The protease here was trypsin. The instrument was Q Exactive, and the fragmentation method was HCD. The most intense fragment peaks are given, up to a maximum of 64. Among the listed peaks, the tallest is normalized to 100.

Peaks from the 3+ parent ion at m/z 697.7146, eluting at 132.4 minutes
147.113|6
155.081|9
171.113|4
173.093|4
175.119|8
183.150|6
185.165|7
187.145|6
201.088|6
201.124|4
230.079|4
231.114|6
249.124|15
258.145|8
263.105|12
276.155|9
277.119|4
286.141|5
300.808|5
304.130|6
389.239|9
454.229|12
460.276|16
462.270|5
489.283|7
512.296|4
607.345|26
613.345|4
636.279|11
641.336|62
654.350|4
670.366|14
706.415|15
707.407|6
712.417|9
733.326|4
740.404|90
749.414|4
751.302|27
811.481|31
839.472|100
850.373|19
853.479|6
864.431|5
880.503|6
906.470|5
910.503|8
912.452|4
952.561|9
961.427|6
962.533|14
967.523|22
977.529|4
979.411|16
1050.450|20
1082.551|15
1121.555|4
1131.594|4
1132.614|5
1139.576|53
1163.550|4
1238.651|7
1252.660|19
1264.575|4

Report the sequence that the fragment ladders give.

The precursor sits at m/z 697.7146 with charge 3+, so the neutral mass is 2090.122 Da.

Take water plus a proton (19.018) as the start and read the y series from the C-terminus:
y1 147.113: +128.095 = K
y2 276.155: +129.042 = E
y3 389.239: +113.084 = L/I
y4 460.276: +71.037 = A
y5 607.345: +147.069 = F
y6 706.415: +99.070 = V
y7 853.479: +147.064 = F
y8 910.503: +57.024 = G
y9 967.523: +57.020 = G
y10 1082.551: +115.028 = D
y11 1139.576: +57.025 = G
y12 1252.660: +113.084 = L/I
Remaining mass between the last y ion and MH+: 838.47 = residues left unassigned

b series, N-terminal residue first, counted from a proton (1.007):
b 512.296: +511.289 = residues left unassigned
b 641.336: +129.040 = E
b 740.404: +99.068 = V
b 839.472: +99.068 = V
b 952.561: +113.089 = L/I
b 1238.651: +286.090 = residues left unassigned

Together the steps give [gap 511.289]EVVLGDGGFVFALEK, with each open stretch written as its mass. I and L are not distinguished.

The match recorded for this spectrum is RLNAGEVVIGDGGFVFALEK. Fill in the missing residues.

RLNAG accounts for the 511.289 gap (calc. 511.287).
Total: 2090.116 Da calculated, 2090.122 Da from the precursor.

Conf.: 99%
Assigned peaks: 147.113 -> y(1) | 171.113 -> internal IG | 230.079 -> internal GDG | 258.145 -> y(2)-H2O | 276.155 -> y(2) | 286.141 -> internal GEV | 389.239 -> y(3) | 460.276 -> y(4) | 512.296 -> b(5) | 607.345 -> y(5) | 613.345 -> a(6) | 641.336 -> b(6) | 706.415 -> y(6) | 740.404 -> b(7) | 811.481 -> a(8) | 839.472 -> b(8) | 853.479 -> y(7) | 910.503 -> y(8) | 952.561 -> b(9) | 967.523 -> y(9) | 1082.551 -> y(10) | 1121.555 -> y(11)-H2O | 1139.576 -> y(11) | 1238.651 -> b(13) | 1252.660 -> y(12)